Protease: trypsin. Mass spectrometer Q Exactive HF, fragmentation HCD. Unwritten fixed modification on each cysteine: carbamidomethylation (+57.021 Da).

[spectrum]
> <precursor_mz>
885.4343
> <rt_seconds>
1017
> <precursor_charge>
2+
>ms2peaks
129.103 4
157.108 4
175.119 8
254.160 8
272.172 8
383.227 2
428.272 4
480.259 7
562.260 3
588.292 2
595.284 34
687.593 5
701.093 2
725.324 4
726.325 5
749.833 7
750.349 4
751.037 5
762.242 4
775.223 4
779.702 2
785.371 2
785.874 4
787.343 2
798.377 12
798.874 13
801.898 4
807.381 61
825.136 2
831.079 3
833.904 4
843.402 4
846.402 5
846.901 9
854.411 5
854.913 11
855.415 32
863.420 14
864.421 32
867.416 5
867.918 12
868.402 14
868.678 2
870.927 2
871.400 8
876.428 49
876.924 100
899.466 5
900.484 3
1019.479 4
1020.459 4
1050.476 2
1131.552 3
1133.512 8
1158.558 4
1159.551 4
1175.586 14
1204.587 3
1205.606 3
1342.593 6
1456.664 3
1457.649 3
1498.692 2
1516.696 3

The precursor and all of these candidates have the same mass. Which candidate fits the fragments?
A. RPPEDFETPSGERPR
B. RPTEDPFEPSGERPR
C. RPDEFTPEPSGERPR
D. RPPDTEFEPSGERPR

Best fit: A
Matched b and y ions per candidate: 15 for A, 10 for B, 10 for C and 10 for D.

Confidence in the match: confident, 99%
Fragment matches: 876.924 precursor-NH3^2+ | 807.381 y14^2+ | 876.428 precursor-H2O^2+ | 595.284 b5 | 1175.586 y10 | 798.874 y14-NH3^2+ | 798.377 b14^2+ | 254.160 b2 | 175.119 y1 | 871.400 b7 | 272.172 y2 | 480.259 b4 | 1342.593 b12 | 899.466 y8 | 725.324 b6-NH3 | 428.272 y3 | 750.349 y13-NH3^2+ | 843.402 a7 | 157.108 y1-H2O | 1158.558 y10-NH3 | 1516.696 y13 | 1498.692 b13 | 588.292 y10^2+